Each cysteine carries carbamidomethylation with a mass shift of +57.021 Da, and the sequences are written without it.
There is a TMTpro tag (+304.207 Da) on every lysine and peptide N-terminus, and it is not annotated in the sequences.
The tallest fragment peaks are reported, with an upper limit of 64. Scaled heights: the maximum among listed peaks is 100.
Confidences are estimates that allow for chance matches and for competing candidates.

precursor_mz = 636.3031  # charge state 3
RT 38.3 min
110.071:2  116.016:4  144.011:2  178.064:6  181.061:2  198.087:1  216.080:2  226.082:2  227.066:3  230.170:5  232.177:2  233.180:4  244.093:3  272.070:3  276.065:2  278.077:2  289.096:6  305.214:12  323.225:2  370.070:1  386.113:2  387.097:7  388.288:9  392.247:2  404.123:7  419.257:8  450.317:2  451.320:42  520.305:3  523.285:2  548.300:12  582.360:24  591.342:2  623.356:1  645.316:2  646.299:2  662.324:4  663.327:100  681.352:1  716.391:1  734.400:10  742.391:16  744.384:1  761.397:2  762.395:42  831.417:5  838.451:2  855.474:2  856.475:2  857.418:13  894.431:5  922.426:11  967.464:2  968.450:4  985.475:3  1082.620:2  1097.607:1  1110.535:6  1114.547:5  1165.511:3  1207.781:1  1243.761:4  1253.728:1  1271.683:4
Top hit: NEDVCQDCMK (0.99)
Modified residues: only the fixed ones; Calculated mass: 1905.8880 Da; Precursor error: -0.3 ppm; Intensity explained: 74%; Bonds covered: 9 of 9; From protein: Prosaposin (Psap, P10960); Position in protein: 193-202; Species: Rattus norvegicus; Observed mass: 1905.887 Da; Residues whose order the peaks leave open: none
Matched peaks: internal QD 244.09, internal DC 276.07, internal CQ 289.10, cleaved tag 305.21, internal CQD 404.12, b1+ 419.26, y1+ 451.32, a2+ 520.31, b2+ 548.30, y2+ 582.36, b3-H2O+ 645.32, b3-NH3+ 646.30, b3+ 663.33, a4+ 734.40, y3+ 742.39, b4-H2O+ 744.38, b4+ 762.40, y4+ 857.42, a5+ 894.43, b5+ 922.43, y5-H2O+ 967.46, y5-NH3+ 968.45, y5+ 985.48, b7+ 1165.51

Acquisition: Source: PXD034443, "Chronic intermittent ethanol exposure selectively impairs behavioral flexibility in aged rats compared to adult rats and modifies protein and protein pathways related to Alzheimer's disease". The specimen is from Rattus norvegicus. The sample: material: hippocampus; time: aged (70 weeks old at start); tmt mix: ethanol gavage and water gavage rats; fraction: 13. Digestion of the proteins employed trypsin. For these measurements the instrument was Q Exactive HF.